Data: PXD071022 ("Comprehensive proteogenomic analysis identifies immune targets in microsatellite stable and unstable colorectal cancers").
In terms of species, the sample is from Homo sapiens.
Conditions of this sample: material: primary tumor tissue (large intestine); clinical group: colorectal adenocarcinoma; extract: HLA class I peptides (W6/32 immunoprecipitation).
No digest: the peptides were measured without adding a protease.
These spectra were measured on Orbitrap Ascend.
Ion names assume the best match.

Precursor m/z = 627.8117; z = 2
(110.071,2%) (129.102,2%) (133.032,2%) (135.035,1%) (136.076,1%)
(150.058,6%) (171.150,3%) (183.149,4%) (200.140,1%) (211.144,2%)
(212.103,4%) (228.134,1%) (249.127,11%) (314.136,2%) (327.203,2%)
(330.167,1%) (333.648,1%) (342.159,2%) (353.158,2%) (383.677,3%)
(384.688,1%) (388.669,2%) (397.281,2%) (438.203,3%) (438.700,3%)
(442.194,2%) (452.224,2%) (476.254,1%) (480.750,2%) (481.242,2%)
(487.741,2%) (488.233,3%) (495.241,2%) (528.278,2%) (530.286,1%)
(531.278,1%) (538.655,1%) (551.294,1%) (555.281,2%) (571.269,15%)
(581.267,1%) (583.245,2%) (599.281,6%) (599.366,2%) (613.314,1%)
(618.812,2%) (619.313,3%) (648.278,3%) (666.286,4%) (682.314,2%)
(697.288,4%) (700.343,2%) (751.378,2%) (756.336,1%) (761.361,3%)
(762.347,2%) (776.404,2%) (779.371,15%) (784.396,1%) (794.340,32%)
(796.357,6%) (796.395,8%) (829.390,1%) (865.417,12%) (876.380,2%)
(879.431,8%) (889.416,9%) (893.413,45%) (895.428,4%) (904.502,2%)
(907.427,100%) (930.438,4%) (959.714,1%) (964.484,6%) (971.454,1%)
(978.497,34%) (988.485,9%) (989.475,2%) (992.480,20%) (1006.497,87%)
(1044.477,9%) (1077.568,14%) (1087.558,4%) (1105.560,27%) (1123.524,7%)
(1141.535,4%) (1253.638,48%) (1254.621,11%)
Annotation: y1 +M (150.06); y2 +V (249.13); y4 +QV (476.25); y5 +H (613.31); y6 +S (700.34); y7 +E (829.39); y8 +T (930.44); y9 +N (1044.48); y10 +P (1141.54); y10(2+) (571.27); b2 +LP (211.14); b5 +NTE (555.28); b7 +SH (779.37); b8 +Q (907.43); b9 +V (1006.50); b10 +V (1105.56); y6-17(2+) (342.16); y10-18 (1123.52); b7-18 (761.36); b7-17 (762.35); b8-18 (889.42); b9-18 (988.49); b9-17 (989.48); b9-17(2+) (495.24); b10-18 (1087.56); a2 (183.15); a7 (751.38); a8 (879.43); a9 (978.50); a10 (1077.57); parent-18(2+) (618.81); parent (1254.62); QV-28 internal (200.14); PN internal (212.10); QV internal (228.13); QVV internal (327.20); SHQ internal (353.16); PNTE internal (442.19); SHQV internal (452.22); PNTESH internal (666.29); imm H (110.07)
Best match: LPNTESHQVVM (very high)
Modifications: none; Elemental formula: C53H87N15O18S; Calculated monoisotopic mass: 1253.6074 Da; Error: +1.1 ppm; Share of listed intensity explained: 62%; Protein match: Zinc finger CCCH domain-containing protein 6 (ZC3H6, P61129); Protein's organism: Homo sapiens; Neutral mass: 1253.609 Da; Order not fixed by the main ion series: none